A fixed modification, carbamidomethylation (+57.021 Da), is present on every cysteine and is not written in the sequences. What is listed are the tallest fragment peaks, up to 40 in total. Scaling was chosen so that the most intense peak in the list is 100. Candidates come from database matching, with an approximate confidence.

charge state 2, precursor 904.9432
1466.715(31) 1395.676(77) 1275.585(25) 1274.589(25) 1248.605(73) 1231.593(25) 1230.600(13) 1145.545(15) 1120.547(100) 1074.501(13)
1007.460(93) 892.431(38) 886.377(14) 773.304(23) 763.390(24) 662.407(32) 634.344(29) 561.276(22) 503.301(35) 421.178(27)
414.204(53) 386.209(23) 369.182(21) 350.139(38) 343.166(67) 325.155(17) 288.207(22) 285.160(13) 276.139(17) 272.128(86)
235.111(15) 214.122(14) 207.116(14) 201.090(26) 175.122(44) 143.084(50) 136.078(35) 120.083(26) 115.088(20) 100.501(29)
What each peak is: 175.12 y(1), 288.21 y(2), 503.30 y(4), 634.34 y(5), 763.39 y(6), 892.43 y(7), 1007.46 y(8), 1120.55 y(9), 1248.61 y(10), 1395.68 y(11), 1466.72 y(12), 143.08 b(2), 272.13 b(3), 343.17 b(4), 414.20 b(5), 561.28 b(6), 1230.60 y(10)-H2O, 325.16 b(4)-H2O, 115.09 a(2), 386.21 a(5), 201.09 int. AE, 276.14 int. FQ, 120.08 imm(F)
Leading candidate: AAEAAFQLDEEMSQIR
How sure: secure, 99%
Mods: none
Elemental formula: C76H121N21O28S
Explained intensity: 72%
Backbone bonds with an ion: 13 of 15
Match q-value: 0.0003
Measured neutral mass: 1807.872 Da
Order taken from the database: S13-Q14

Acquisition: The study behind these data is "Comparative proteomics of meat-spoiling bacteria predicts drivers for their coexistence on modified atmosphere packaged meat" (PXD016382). Experimental condition: material: bacterial cells; medium: meat simulation medium; time: exponential growth phase. Proteolysis: trypsin. The spectra come from Q Exactive HF-X, and fragmentation was by HCD.